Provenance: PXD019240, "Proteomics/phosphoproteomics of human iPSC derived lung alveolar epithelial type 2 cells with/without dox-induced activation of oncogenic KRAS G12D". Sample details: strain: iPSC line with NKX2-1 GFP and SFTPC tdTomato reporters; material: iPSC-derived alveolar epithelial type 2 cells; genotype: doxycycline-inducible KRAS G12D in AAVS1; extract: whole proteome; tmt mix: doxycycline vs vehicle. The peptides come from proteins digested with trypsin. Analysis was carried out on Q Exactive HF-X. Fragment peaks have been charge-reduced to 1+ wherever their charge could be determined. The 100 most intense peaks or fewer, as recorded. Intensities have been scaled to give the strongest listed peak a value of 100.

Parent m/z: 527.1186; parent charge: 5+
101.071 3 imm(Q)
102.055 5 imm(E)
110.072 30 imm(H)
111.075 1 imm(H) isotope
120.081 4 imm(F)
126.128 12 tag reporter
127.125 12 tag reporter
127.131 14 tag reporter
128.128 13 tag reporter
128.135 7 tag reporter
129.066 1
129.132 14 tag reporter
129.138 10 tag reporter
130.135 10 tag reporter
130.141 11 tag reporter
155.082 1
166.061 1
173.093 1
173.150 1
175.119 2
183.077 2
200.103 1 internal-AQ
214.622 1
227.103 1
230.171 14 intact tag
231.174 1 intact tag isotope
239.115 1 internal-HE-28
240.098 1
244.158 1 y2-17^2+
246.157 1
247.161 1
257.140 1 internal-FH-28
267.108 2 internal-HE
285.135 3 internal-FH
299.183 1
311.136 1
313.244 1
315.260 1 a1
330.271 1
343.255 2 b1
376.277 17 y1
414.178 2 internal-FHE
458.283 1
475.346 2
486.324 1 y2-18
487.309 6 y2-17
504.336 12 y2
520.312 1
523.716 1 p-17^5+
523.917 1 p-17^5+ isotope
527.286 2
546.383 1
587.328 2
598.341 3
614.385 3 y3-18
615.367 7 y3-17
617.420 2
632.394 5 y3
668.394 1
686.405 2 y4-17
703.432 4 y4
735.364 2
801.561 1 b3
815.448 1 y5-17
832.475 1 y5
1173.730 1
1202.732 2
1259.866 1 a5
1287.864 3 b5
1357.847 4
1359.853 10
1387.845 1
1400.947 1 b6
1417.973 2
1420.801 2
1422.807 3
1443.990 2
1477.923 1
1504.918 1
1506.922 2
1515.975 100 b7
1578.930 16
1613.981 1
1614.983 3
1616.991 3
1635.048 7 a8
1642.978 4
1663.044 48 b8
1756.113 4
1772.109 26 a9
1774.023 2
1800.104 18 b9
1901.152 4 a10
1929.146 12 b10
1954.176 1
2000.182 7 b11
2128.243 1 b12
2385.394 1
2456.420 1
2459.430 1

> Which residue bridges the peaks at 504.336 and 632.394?
With a residue mass of 128.059, glutamine (Q) matches the gap of 128.058.

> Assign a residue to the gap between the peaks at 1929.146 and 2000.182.
It works out to 71.036, which fits alanine (A) (residue mass 71.037).

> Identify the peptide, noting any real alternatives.
[+229.1629]-LTK[+229.1629]EK[+229.1629]LDFHEAQQK[+229.1629]
Posterior probability: 99%

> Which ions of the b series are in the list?
b1, b3, b5, b6, b7, b8, b9, b10, b11 and b12.